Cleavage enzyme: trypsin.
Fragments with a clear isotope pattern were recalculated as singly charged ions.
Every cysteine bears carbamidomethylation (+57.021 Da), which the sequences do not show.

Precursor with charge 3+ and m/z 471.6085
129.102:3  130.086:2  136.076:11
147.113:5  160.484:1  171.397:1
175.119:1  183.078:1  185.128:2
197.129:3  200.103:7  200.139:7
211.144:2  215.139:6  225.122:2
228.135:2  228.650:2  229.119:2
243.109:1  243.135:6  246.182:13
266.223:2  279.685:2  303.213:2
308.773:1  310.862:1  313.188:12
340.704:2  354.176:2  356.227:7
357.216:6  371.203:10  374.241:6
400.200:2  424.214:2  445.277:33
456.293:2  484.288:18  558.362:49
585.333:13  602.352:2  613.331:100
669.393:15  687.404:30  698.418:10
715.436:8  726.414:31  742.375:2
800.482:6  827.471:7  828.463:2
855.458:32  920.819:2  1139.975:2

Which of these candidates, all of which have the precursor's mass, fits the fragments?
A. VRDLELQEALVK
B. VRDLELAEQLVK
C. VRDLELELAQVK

C: VRDLELELAQVK.

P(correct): 0.99
Annotation:
mz,ion
147.113,y1 +K
246.182,y2 +V
374.241,y3 +Q
445.277,y4 +A
558.362,y5 +L
279.685,y5(2+)
687.404,y6 +E
800.482,y7 +L
371.203,b3 +VRD
484.288,b4 +L
613.331,b5 +E
726.414,b6 +L
855.458,b7 +E
129.102,y1-18
130.086,y1-17
356.227,y3-18
357.216,y3-17
669.393,y6-18
354.176,b3-17
456.293,a4
585.333,a5
698.418,a6
185.128,int. LA
200.103,int. AQ
200.139,int. QV-28
215.139,int. LE-28
225.122,int. LE-18
228.135,int. QV
229.119,int. DL
243.135,int. LE
313.188,int. LAQ